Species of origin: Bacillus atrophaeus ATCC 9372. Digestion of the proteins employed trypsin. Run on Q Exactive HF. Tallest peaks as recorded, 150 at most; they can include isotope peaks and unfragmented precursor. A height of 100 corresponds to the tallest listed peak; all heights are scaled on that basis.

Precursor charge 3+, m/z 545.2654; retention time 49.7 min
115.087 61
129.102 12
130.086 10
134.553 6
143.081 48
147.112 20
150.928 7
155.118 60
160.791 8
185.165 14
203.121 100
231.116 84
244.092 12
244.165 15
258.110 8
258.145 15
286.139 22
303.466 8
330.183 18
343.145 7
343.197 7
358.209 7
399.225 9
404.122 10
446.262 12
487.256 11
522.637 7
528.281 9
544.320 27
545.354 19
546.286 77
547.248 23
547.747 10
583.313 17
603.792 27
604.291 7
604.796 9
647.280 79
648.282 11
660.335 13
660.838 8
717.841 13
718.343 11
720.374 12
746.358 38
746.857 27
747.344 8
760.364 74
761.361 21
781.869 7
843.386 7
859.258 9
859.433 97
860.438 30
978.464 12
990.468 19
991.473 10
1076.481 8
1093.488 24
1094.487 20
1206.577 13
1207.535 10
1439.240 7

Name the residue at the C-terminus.
Lysine, K.

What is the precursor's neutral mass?
1632.774 Da, calculated as (m/z − 1.00728) × 3.

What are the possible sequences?
AAGDLLDEEHHGLEK (confidence 0.99)

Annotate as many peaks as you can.
- y(1)+, 147.11
- y(4)+, 446.26
- y(5)+, 583.31
- y(6)+, 720.37
- y(8)+, 978.46
- y(9)+, 1093.49
- y(9)++, 547.25
- y(10)+, 1206.58
- y(10)++, 603.79
- y(11)++, 660.34
- y(12)++, 717.84
- y(13)++, 746.36
- y(14)++, 781.87
- b(2)+, 143.08
- y(1)-H2O+, 129.10
- y(1)-NH3+, 130.09
- y(2)-H2O+, 258.15
- y(9)-NH3+, 1076.48
- a(2)+, 115.09
- int(AGD), 244.09
- int(GDL), 286.14
- int(GDLL), 399.23
- y(9)++ iso1, 547.75
- y(10)++ iso1, 604.29
- y(10)++ iso2, 604.80
- y(11)++ iso1, 660.84
- y(12)++ iso1, 718.34
- y(13)++ iso1, 746.86
- y(9)+ iso1, 1094.49

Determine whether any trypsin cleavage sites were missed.
None were missed.

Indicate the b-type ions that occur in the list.
b2.